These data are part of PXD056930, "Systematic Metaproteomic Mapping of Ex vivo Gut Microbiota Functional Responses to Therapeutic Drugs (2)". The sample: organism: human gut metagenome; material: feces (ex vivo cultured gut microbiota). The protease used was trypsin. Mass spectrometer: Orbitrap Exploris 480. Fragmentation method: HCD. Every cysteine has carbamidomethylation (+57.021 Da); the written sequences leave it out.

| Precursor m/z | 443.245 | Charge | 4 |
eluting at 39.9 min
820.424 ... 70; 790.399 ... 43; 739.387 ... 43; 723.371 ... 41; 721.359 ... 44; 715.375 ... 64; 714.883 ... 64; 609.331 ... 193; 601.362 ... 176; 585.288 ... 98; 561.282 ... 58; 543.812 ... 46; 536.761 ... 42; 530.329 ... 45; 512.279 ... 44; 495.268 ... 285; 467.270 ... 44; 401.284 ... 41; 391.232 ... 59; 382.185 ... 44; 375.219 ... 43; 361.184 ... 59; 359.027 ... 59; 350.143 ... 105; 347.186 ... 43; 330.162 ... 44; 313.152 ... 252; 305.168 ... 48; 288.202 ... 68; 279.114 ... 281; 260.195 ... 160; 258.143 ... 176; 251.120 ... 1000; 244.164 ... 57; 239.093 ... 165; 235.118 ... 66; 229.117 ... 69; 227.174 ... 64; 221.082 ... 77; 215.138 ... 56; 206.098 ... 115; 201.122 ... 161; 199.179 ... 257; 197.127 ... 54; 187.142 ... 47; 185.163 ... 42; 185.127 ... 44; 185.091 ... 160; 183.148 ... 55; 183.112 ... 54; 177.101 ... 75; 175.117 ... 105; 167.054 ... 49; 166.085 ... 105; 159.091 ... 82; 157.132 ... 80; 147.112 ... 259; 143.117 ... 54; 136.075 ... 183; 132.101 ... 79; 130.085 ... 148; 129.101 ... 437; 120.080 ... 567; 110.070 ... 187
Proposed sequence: LLDPPLHEFVPHDLK
P(correct): 0.99
Mods: none; Elemental formula: C84H128N20O22; Calculated monoisotopic mass: 1768.9512 Da; Matched intensity: 35%; Bonds covered: 8 of 14; Measured neutral mass: 1768.951 Da; Order taken from the database: P4-L6, H7-V10
Peak assignments: [(147.11, "y1"), (260.20, "y2"), (375.22, "y3"), (512.28, "y4"), (609.33, "y5"), (305.17, "y5^2+"), (561.28, "y9^2+"), (714.88, "y12^2+"), (227.17, "b2"), (129.10, "y1-18"), (130.09, "y1-17"), (820.42, "y14-17^2+"), (199.18, "a2"), (350.14, "PHD internal"), (721.36, "PPLHEF internal"), (110.07, "imm. H"), (120.08, "imm. F")]